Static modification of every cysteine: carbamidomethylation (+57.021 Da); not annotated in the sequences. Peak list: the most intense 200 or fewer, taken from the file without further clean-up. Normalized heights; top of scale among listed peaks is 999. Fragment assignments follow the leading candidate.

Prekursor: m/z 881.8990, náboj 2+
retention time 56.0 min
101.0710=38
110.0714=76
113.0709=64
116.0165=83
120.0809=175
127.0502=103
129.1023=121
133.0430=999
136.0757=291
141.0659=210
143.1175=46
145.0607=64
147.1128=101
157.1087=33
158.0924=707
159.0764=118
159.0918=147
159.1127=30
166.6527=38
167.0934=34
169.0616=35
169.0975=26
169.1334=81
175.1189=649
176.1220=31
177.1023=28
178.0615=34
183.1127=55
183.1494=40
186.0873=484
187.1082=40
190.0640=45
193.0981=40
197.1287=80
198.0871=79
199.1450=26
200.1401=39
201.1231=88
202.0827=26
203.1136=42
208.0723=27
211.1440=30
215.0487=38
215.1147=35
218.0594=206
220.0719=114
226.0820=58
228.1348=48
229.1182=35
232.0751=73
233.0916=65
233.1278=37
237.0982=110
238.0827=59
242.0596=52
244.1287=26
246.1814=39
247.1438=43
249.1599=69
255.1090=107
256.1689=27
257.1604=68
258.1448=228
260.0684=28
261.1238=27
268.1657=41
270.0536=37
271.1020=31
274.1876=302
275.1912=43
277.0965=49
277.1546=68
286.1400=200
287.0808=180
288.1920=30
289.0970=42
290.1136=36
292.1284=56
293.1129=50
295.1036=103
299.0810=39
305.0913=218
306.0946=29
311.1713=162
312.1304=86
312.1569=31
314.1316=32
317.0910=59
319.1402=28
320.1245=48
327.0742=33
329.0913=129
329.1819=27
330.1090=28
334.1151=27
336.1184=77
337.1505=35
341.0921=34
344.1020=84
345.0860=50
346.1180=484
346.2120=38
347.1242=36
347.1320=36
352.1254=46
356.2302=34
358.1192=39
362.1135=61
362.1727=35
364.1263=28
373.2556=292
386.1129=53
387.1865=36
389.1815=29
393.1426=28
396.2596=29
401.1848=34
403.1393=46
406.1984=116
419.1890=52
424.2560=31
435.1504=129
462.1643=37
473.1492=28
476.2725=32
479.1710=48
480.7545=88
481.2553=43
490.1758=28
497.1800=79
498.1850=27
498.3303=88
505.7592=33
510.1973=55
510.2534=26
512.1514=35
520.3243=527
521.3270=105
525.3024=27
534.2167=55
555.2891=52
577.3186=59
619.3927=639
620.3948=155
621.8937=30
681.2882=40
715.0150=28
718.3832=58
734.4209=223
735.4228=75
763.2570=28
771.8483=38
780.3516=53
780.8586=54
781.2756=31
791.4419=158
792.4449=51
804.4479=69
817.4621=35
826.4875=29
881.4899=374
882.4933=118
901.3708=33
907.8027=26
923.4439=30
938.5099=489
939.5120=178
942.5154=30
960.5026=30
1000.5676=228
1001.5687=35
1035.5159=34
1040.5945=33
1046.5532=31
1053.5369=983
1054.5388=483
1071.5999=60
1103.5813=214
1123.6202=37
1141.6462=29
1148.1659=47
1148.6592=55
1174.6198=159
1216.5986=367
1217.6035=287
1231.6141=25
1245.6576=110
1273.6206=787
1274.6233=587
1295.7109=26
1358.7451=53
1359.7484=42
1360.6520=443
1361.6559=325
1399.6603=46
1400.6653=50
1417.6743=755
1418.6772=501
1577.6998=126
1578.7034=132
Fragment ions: 133.0430 is Imm-C(cam), 1053.5369 is y9+, 1273.6206 is y11+, 1417.6743 is y13+, 158.0924 is a2+, 1274.6233 is y11+ iso1, 1418.6772 is y13+ iso1, 938.5099 is y8+, 346.1180 is b3+, 186.0873 is b2+, 1054.5388 is y9+ iso1, 1360.6520 is y12+, 1216.5986 is y10+, 1361.6559 is y12+ iso1, 136.0757 is Imm-Y, 1217.6035 is y10+ iso1, 305.0913 is internal-CGS, 287.0808 is internal-CGS-H2O, 939.5120 is y8+ iso1, 120.0809 is Imm-F, 791.4419 is y7+, 1578.7034 is y14+ iso1, 329.0913 is b3-NH3+, 1577.6998 is y14+, 336.1184 is internal-GYD, 362.1135 is internal-CGSG, 780.8586 is y14-H2O++ iso1, 386.1129 is b4-NH3+, 780.3516 is y14-H2O++, 792.4449 is y7+ iso1, 1400.6653 is y13-H2O+ iso1, 1399.6603 is y13-H2O+, 403.1393 is b4+, 289.0970 is internal-ACG, 346.2120 is internal-VFV, 347.1242 is b3+ iso1, 169.0616 is b2-NH3+, 362.1727 is internal-FDV, 215.1147 is y2-NH3+, 1035.5159 is y9-H2O+, 306.0946 is internal-CGS iso1, 490.1758 is b5+, 473.1492 is b5-NH3+, 202.0827 is internal-GSG
Assignment: NACGSGYDFDVFVVRG
Est. probability: 0.99
Calculated monoisotopic mass: 1761.7781 Da
From protein: NADH dehydrogenase [ubiquinone] flavoprotein 1, mitochondrial (NDUFV1, P49821)
Taxon: Homo sapiens
Residues the ladder does not order: N1-A2, D10-G16

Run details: Sample source (organism): Homo sapiens. Conditions of this sample: clinical group: histologically normal; time: adult; material: heart; extract: SDS-PAGE gel protein fractionation; method: gel fractionation, LTQ Orbitrap Velos; fraction: 22. Tandem mass spectra were obtained by HCD.